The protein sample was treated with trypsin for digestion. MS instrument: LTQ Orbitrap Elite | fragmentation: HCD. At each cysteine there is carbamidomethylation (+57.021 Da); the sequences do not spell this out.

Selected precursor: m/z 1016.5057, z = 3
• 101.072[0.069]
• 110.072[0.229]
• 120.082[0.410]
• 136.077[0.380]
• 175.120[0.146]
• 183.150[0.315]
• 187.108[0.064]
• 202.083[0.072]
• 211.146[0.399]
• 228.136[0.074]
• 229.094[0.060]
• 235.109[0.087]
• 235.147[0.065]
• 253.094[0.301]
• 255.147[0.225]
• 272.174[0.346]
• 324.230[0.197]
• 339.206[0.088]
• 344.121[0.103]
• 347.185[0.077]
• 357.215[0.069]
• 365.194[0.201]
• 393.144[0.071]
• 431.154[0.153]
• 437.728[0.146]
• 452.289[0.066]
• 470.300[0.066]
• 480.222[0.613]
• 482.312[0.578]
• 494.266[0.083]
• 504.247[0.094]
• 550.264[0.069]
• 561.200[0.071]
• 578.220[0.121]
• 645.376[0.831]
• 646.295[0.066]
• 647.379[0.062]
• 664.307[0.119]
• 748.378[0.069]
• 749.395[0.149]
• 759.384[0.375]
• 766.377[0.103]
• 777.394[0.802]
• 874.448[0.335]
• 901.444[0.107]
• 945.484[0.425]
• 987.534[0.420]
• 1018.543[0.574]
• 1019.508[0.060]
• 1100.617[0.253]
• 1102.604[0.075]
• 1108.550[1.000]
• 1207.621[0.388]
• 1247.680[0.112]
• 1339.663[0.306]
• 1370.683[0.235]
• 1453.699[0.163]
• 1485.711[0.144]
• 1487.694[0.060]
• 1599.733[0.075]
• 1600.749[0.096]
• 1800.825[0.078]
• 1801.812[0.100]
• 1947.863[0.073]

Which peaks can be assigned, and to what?
m/z 110.072: immonium H
m/z 120.082: immonium F
m/z 136.077: immonium Y
m/z 175.120: y1
m/z 183.150: int IP-CO
m/z 202.083: int SN
m/z 211.146: int IP
m/z 228.136: b2
m/z 229.094: int NN
m/z 235.109: int FS
m/z 253.094: int HD
m/z 255.147: y2-NH3
m/z 272.174: y2
m/z 324.230: int IPI
m/z 344.121: int NND
m/z 347.185: b3-H2O
m/z 365.194: b3
m/z 393.144: int NDY
m/z 431.154: int SNND
m/z 437.728: b8(2+)
m/z 480.222: b4
m/z 482.312: y4
m/z 494.266: b9(2+)
m/z 645.376: y5
m/z 646.295: b6-H2O
m/z 664.307: b6
m/z 749.395: a7
m/z 759.384: b7-H2O
m/z 777.394: b7
m/z 874.448: b8
m/z 945.484: y8
m/z 987.534: b9
m/z 1100.617: b10
m/z 1108.550: y9
m/z 1207.621: y10
m/z 1247.680: b11
m/z 1370.683: y11
m/z 1485.711: y12
m/z 1800.825: y15

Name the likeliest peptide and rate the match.
NLHDPSIPIIFSNNDYVYANDYPLPR
Estimated confidence: 99%

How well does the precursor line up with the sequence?
Theory gives m/z 1016.5014; the error is then +4.2 ppm.

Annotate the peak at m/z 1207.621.
The peak at m/z 1207.621 comes from y10, that is, the last 10 residues (VYANDYPLPR), charge 1+.

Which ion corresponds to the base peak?
For m/z 1108.550, the assignment is y9: the last 9 residues (YANDYPLPR), charge 1+.